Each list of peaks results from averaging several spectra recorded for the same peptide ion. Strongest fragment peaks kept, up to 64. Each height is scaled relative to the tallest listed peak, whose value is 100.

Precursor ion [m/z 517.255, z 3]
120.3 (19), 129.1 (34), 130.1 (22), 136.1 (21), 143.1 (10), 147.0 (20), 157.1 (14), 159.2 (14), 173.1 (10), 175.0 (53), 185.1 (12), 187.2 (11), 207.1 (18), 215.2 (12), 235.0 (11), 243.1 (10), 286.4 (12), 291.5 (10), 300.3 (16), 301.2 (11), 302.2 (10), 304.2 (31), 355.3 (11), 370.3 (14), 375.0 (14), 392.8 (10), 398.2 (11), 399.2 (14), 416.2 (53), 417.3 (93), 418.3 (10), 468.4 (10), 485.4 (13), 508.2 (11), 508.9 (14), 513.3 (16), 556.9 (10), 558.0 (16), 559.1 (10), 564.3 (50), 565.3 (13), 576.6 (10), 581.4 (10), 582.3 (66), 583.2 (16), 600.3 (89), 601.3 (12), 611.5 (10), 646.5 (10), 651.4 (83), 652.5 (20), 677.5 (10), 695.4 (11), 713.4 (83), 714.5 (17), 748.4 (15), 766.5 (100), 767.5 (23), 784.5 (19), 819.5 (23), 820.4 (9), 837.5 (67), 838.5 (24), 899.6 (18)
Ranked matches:
  KGDDPSLADSFLER (secure, 99%)
Modifications: none | Elemental formula: C66H104N18O25 | Cleavages seen: 10 of 13 | Residues whose order the peaks leave open: K1-D4
Marked peaks:
120.3 → imm(F)
175.0 → y1
304.2 → y2
392.8 → b8^2
398.2 → b4-H2O
399.2 → b4-NH3
416.2 → b4
417.3 → y3
418.3 → y3 iso1
513.3 → b5
564.3 → y4
565.3 → y4 iso1
582.3 → b6-H2O
600.3 → b6
601.3 → b6 iso1
651.4 → y5
652.5 → y5 iso1
695.4 → b7-H2O
713.4 → b7
714.5 → b7 iso1
748.4 → y6-H2O
766.5 → y6
767.5 → y6 iso1
784.5 → b8
837.5 → y7
838.5 → y7 iso1
899.6 → b9

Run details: This sample is of Zea mays origin. The data were collected using HCD fragmentation. MS2 resolution: low (0.5 m/z tolerance).